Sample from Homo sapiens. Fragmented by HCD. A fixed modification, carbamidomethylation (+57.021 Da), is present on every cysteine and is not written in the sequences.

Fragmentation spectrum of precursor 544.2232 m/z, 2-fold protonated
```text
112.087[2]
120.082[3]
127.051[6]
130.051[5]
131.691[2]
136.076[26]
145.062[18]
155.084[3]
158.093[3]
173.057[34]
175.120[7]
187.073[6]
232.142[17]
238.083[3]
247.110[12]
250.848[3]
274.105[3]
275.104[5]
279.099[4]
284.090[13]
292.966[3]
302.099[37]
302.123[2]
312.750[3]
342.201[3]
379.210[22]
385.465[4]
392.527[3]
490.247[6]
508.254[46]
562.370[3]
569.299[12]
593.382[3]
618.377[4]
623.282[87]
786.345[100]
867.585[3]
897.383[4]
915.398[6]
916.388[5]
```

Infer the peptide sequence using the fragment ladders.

The precursor ion (m/z 544.2232, charge 2+) has a neutral mass of 1086.432 Da.

Reading from the C-terminal end, the y series starts at water plus a proton (19.018):
y1 175.120: +156.102 = R
y2 232.142: +57.022 = G
y3 379.210: +147.068 = F
y4 508.254: +129.044 = E
y5 623.282: +115.028 = D
y6 786.345: +163.063 = Y
y7 915.398: +129.053 = E
MH+ minus the last y ion: 172.04 = a gap that could be D + G

The b ions, taken from the N-terminus, build up from a proton (1.007):
b2 173.057: +172.050 = a gap that could be D + G
b3 302.099: +129.042 = E

The steps fix [gap 172.050]EYDEFGR, where a mass stands for residues that they leave open.

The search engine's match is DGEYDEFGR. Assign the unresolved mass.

DG accounts for the 172.050 gap (calc. 172.048).
Peptide mass: 1086.425 Da (calculated).

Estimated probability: 99%
Assignments:
mz,ion
112.087,imm R-NH3
120.082,imm F
136.076,imm Y
145.062,a2+
158.093,y1-NH3+
173.057,b2+
175.120,y1+
187.073,internal GE
232.142,y2+
274.105,a3+
279.099,internal YD
284.090,b3-H2O+
302.099,b3+
379.210,y3+
490.247,y4-H2O+
508.254,y4+
623.282,y5+
786.345,y6+
897.383,y7-H2O+
915.398,y7+